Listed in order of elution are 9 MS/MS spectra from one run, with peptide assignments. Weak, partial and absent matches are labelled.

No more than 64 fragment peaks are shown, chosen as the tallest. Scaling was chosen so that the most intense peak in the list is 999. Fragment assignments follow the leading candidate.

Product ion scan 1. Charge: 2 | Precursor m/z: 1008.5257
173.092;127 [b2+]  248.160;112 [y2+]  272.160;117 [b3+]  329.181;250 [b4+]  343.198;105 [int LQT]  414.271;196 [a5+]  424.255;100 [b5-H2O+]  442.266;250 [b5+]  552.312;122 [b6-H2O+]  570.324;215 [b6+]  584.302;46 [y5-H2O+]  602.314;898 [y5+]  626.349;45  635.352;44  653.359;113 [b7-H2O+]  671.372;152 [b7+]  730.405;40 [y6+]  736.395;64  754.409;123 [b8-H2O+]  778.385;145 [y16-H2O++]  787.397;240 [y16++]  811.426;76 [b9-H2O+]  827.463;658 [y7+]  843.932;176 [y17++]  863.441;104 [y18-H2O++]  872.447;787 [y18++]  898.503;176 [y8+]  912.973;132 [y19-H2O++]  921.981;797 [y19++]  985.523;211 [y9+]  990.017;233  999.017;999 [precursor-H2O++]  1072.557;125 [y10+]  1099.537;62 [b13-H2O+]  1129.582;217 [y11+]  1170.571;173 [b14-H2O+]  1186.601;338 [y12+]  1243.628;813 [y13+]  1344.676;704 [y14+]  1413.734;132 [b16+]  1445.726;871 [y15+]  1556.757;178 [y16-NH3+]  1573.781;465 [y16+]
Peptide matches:
* TAVGLQTTGGGSSAPKPQETK via the M+1 peak	0.99

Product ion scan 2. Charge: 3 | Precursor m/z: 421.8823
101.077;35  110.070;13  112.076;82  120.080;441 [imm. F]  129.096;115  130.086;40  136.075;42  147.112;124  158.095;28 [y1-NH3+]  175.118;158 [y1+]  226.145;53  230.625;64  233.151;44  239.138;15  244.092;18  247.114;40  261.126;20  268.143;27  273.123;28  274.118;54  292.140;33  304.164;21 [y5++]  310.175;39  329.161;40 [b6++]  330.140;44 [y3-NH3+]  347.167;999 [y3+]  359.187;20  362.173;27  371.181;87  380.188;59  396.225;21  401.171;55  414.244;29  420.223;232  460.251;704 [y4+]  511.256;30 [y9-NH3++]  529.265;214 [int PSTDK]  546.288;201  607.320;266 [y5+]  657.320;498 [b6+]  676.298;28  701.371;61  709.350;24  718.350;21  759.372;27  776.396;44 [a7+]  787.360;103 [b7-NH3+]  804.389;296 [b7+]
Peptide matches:
* QPSTDKFLGDR	0.75

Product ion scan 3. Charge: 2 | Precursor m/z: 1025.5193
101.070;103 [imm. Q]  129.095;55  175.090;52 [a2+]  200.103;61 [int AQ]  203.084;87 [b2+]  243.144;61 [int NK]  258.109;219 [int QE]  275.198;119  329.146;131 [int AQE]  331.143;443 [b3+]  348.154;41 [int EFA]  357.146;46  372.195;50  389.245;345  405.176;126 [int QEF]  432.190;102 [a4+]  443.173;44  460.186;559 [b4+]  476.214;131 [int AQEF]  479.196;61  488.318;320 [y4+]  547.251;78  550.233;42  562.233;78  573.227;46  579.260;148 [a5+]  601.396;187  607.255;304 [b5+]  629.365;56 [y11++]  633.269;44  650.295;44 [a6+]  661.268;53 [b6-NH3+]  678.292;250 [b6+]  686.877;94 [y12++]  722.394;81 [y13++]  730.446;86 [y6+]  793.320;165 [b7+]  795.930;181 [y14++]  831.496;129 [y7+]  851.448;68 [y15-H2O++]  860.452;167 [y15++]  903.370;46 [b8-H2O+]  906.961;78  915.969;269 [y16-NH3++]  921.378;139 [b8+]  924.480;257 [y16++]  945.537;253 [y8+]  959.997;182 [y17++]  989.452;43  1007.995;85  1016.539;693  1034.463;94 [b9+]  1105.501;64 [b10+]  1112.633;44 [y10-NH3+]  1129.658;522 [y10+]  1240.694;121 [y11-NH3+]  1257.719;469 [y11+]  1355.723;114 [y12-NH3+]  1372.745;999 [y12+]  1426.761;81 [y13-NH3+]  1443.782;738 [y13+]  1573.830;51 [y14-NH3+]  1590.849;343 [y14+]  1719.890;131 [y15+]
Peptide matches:
* MAQEFAN(deam)QLANTEIVNKK	0.99

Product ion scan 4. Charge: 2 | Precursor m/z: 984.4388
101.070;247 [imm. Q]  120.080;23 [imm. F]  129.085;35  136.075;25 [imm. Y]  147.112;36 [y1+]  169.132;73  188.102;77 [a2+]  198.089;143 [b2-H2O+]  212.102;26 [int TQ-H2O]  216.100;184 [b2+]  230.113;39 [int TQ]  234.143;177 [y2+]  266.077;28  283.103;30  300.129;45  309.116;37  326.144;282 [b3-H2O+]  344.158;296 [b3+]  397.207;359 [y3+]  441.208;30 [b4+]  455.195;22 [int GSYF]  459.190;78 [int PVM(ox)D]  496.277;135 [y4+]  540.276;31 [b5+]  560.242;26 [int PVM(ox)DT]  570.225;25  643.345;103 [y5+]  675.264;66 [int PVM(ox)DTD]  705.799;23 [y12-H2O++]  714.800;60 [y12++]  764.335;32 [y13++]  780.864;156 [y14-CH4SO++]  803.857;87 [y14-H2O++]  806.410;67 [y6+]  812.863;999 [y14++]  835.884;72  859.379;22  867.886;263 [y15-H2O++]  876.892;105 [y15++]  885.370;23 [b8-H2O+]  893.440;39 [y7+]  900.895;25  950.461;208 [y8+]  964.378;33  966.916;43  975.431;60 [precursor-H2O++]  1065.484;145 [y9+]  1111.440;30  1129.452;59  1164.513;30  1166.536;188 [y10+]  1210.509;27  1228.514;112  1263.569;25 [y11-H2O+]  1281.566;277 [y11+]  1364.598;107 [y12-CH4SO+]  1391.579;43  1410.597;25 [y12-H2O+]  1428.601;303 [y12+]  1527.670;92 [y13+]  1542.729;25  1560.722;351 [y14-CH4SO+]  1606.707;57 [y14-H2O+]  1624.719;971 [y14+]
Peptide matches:
* NTQPVM(ox)DTDGSYFVYSK	0.75

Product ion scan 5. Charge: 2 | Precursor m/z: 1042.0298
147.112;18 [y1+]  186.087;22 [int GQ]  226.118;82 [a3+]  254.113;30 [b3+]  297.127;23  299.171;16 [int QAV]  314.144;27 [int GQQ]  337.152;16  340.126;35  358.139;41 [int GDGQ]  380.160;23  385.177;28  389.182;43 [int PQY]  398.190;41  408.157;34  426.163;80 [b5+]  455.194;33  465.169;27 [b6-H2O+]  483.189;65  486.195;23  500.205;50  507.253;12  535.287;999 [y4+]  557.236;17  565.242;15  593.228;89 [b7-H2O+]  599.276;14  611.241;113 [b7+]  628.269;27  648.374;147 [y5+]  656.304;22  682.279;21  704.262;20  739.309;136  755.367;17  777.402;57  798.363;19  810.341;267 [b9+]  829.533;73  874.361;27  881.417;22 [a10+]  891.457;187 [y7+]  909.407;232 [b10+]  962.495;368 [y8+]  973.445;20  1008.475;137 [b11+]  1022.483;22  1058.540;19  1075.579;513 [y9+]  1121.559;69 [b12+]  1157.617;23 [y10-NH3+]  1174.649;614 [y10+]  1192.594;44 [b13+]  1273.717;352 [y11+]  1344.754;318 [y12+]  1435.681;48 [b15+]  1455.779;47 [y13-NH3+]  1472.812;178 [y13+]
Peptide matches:
* D(-h2o)GVGDGQQAVVLANELPQYK	0.70
* DGVGD(-h2o)GQQAVVLANELPQYK	0.15
Same sequence; the site is what is uncertain.

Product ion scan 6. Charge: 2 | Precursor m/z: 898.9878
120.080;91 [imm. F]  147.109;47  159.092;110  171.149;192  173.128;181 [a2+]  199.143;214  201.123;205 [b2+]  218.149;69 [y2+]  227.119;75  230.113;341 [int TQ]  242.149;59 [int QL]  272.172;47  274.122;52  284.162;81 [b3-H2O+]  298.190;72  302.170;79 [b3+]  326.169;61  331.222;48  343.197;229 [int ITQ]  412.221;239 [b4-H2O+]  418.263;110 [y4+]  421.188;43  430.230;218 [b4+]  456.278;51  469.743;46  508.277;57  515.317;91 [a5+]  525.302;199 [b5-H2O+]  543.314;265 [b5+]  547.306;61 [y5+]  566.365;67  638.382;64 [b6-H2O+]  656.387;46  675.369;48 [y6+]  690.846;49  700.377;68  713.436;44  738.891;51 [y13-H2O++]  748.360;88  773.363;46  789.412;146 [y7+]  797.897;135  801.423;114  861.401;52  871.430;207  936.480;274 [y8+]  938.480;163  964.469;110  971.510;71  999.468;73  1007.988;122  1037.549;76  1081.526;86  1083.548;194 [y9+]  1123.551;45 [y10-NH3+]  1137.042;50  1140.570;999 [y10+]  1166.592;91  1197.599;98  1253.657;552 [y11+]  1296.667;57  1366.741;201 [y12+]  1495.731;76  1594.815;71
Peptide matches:
* SITQLLGFFNQESLAK via the M+1 peak	0.99

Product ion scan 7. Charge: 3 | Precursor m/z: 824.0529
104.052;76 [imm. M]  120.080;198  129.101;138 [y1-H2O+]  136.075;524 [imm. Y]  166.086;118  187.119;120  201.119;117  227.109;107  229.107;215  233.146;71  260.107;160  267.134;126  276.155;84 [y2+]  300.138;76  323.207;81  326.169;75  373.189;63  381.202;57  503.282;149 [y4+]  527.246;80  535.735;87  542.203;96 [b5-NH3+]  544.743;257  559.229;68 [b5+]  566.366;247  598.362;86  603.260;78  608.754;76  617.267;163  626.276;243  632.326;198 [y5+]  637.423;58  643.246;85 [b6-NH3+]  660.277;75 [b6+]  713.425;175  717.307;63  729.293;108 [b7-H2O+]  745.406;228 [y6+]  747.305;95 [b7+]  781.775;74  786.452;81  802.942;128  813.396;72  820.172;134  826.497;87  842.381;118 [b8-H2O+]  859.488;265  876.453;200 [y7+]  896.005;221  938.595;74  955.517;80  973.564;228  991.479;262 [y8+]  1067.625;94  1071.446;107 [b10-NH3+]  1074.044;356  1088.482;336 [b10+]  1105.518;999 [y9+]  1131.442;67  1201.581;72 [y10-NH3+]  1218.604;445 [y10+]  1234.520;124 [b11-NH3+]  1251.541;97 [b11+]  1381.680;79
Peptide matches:
* QGMNQTSINNYINDMLENIEK via the M+1 peak	0.99

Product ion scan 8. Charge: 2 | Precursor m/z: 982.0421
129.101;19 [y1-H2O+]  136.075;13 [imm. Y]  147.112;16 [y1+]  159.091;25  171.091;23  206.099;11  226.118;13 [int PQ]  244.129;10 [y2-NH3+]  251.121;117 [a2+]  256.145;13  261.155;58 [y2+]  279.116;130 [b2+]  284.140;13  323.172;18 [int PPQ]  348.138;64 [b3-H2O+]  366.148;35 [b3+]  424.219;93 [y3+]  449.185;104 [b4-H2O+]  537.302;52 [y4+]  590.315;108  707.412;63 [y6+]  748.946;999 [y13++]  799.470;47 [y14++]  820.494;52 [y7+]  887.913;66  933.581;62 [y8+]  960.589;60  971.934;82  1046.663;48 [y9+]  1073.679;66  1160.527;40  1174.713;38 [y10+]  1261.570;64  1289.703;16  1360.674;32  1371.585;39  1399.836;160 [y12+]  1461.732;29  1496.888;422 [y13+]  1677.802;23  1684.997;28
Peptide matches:
* MFSTPPQQLILGIIYNK	0.99

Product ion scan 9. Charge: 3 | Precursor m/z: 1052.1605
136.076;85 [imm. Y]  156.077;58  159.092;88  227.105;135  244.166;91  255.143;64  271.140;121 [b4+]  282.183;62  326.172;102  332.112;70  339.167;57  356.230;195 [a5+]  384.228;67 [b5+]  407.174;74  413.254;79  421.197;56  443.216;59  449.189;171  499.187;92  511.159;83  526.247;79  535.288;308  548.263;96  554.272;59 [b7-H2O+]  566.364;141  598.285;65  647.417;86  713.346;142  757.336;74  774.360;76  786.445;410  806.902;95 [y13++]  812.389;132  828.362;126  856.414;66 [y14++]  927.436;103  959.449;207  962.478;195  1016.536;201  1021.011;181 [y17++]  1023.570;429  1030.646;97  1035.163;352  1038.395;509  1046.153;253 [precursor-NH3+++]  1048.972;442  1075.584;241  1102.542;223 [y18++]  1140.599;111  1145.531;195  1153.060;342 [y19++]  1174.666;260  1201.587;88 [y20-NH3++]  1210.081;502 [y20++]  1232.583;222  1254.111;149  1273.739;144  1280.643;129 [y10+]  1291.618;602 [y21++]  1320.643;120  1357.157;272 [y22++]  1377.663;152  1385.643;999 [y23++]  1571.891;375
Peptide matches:
* GGVGLGMYNTYESIVNFAHQSFQYALMR via the M+1 peak	0.90

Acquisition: Enzyme: trypsin. Data acquired on LTQ Orbitrap Elite.